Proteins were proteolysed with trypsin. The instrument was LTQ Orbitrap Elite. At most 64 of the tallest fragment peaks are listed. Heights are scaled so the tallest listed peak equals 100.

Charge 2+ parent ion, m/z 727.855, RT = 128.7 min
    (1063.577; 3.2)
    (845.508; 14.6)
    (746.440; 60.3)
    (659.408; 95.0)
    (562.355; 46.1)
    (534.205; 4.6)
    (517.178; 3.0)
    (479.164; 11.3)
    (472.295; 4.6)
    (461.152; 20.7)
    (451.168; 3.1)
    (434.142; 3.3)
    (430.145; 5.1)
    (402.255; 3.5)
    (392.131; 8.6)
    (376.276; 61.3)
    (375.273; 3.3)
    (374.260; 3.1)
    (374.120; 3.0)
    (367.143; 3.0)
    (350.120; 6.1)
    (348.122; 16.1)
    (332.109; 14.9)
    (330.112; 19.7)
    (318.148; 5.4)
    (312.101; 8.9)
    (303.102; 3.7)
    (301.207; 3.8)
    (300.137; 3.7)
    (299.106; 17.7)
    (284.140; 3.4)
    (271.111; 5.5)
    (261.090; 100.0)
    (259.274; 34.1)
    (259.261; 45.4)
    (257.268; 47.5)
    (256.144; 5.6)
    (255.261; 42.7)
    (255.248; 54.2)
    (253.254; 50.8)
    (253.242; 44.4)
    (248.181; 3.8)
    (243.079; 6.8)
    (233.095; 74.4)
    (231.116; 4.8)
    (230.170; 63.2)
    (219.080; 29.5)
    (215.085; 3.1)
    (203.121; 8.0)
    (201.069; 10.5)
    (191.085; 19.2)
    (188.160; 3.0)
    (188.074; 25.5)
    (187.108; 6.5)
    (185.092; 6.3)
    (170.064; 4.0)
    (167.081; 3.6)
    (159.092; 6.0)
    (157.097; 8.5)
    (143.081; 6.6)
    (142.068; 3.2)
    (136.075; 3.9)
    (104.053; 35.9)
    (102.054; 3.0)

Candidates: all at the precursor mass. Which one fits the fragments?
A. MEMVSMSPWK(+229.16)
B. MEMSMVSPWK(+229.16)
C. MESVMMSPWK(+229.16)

The answer is MEMSMVSPWK(+229.16), option B. Matching b and y ions: 7 for A, 9 for B and 6 for C.

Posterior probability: 99%
Annotated peaks: 102.054 imm(E), 104.053 imm(M), 157.097 int(SP-CO), 159.092 imm(W), 167.081 int(SP-H2O), 185.092 int(SP), 187.108 int(VS), 191.085 int(MS-CO), 201.069 int(MS-H2O), 203.121 int(MV-CO), 219.080 int(MS), 230.170 tag ion, 231.116 int(MV), 233.095 a2, 243.079 b2-H2O, 256.144 int(PW-CO), 261.090 b2, 284.140 int(PW), 300.137 int(SMV-H2O), 318.148 int(SMV), 330.112 int(EMS-H2O), 332.109 int(MSM-H2O), 348.122 int(EMS), 350.120 int(MSM), 374.120 b3-H2O, 376.276 y1, 392.131 b3, 451.168 a4, 461.152 b4-H2O, 479.164 b4, 562.355 y2, 659.408 y3, 746.440 y4, 845.508 y5, 1063.577 y7